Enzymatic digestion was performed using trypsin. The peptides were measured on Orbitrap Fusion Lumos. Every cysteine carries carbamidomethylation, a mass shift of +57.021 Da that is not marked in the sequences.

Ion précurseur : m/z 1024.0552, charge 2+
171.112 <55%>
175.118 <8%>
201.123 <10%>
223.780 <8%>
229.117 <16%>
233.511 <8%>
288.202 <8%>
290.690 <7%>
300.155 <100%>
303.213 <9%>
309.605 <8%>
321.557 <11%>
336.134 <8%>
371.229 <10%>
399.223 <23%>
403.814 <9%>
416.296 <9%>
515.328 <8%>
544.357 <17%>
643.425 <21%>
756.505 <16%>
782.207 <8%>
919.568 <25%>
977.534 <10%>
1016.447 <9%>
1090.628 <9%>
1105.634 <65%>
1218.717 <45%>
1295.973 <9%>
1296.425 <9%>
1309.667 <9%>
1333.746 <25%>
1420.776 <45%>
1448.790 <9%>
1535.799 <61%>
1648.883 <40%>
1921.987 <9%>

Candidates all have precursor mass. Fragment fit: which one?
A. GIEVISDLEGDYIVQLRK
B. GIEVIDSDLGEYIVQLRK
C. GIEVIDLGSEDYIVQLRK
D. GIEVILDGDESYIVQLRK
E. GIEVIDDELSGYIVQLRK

B, namely GIEVIDSDLGEYIVQLRK.

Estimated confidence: 0.99
Explained peaks: b2 at 171.112, int(EV-CO) at 201.123, int(EV) at 229.117, b3 at 300.155, y2 at 303.213, a4 at 371.229, b4 at 399.223, y3 at 416.296, y4 at 544.357, y5 at 643.425, y6 at 756.505, y7 at 919.568, y9 at 1105.634, y10 at 1218.717, y11 at 1333.746, y12 at 1420.776, y13 at 1535.799, y14 at 1648.883